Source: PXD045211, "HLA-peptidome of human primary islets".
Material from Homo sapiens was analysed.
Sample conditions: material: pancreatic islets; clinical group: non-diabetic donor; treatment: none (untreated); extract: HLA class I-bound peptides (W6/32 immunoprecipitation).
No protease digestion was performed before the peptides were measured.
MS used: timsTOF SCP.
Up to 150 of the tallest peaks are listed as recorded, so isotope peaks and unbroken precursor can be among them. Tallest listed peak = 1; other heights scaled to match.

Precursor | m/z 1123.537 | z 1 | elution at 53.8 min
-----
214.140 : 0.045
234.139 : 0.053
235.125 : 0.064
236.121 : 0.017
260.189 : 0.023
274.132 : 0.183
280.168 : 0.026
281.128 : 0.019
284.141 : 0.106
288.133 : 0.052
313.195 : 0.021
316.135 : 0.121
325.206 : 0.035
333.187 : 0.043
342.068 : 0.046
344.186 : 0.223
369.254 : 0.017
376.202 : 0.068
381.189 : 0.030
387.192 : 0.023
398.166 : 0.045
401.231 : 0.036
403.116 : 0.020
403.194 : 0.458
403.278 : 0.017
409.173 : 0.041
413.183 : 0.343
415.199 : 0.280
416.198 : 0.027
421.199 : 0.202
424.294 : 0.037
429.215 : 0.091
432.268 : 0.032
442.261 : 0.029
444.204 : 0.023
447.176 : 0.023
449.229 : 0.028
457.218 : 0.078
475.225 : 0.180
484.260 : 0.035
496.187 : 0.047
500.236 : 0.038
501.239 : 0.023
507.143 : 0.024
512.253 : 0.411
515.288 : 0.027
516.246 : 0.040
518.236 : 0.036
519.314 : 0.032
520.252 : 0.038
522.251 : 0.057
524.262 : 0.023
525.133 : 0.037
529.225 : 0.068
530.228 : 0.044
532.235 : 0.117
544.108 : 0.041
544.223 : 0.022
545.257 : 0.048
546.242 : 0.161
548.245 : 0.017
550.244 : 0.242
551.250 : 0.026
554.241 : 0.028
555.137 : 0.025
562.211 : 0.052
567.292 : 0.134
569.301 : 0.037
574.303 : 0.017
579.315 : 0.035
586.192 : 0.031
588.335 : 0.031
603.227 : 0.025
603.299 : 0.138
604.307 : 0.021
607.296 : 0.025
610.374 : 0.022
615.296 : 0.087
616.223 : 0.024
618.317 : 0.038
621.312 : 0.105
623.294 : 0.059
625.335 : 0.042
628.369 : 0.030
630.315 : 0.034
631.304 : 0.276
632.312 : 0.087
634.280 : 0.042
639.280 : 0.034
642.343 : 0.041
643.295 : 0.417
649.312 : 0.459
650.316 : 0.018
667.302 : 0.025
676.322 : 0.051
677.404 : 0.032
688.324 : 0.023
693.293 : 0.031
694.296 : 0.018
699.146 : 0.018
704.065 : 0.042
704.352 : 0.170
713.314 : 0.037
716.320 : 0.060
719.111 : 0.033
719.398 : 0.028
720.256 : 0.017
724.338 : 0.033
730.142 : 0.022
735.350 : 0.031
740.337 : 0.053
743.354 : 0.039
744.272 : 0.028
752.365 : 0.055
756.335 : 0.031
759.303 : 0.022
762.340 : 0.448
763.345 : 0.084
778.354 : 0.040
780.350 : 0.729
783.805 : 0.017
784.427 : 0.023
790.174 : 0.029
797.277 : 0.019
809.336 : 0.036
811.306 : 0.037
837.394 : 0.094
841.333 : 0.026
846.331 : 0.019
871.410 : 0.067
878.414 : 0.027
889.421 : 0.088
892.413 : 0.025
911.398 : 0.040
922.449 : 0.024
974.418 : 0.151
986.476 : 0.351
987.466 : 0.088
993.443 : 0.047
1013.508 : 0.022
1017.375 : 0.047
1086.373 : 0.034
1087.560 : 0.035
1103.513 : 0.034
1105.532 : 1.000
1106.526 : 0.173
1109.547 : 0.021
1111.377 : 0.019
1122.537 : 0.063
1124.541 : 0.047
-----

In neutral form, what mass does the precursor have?
1122.530 Da = 1 × (m/z − 1.00728).

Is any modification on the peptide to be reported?
No.

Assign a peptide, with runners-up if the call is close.
HPWEVMPDL
How sure: 99%
Runners-up: none in contention

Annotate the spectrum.
344.186: y3+, 475.225: y4+, 574.303: y5+, 889.421: y7+, 986.476: y8+, 235.125: b2+, 421.199: b3+, 550.244: b4+, 649.312: b5+, 780.350: b6+, 457.218: y4-H2O+, 871.410: y7-H2O+, 532.235: b4-H2O+, 631.304: b5-H2O+, 762.340: b6-H2O+, 974.418: b8-H2O+, 522.251: a4+, 621.312: a5+, 752.365: a6+, 1105.532: p-H2O+, 284.141: int PW, 288.133: int WE-CO, 316.135: int WE, 413.183: int PWE, 415.199: int WEV, 512.253: int PWEV, 546.242: int WEVM, 643.295: int PWEVM, 416.198: int WEV iso1, 551.250: b4+ iso1, 632.312: b5-H2O+ iso1, 650.316: b5+ iso1, 763.345: b6-H2O+ iso1, 987.466: y8+ iso1, 1106.526: p-H2O+ iso1

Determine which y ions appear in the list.
y3, y4, y5, y7 and y8.

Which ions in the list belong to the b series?
b2, b3, b4, b5 and b6.